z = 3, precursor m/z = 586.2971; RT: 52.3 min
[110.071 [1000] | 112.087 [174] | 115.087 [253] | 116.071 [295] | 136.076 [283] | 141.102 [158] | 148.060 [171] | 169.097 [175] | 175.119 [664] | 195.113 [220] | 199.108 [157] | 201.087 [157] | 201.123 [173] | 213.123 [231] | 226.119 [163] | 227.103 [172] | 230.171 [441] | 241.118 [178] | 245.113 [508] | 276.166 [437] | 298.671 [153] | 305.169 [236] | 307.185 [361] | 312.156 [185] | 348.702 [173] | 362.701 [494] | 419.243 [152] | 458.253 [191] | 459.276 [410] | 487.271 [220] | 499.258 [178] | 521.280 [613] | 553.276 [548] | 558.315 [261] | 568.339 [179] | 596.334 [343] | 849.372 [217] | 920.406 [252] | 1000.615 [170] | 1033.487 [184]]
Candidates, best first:
1. (tmt)-TAGHQLAEANSGDTR, probability 99%
Modifications: a TMT 6/10/11-plex tag on the N-terminus
Elemental formula: C68[13C]4H118N23[15N]O27
Calculated monoisotopic mass: 1755.8703 Da
Mass error: -0.5 ppm
Explained intensity: 44%
Cleavages seen: 7 of 14
Order not shown by the fragments: T1-G3, E8-D13
What each peak is: 110.071 is imm H | 112.087 is imm R-NH3 | 175.119 is y1 | 230.171 is intact tag | 276.166 is y2 | 298.671 is b4++ | 362.701 is b5++ | 419.243 is b6++ | 459.276 is b3 | 568.339 is a4 | 596.334 is b4 | 849.372 is y8 | 920.406 is y9 | 1033.487 is y10

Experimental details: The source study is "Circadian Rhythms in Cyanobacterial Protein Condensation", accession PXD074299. Sampled organism(s): Synechococcus elongatus PCC 7942 = FACHB-805. Sample conditions: strain: PCC 7942; time: dawn; extract: insoluble pellet fraction. The peptides result from digestion with trypsin. Recorded with HCD fragmentation (instrument: Orbitrap Fusion Lumos).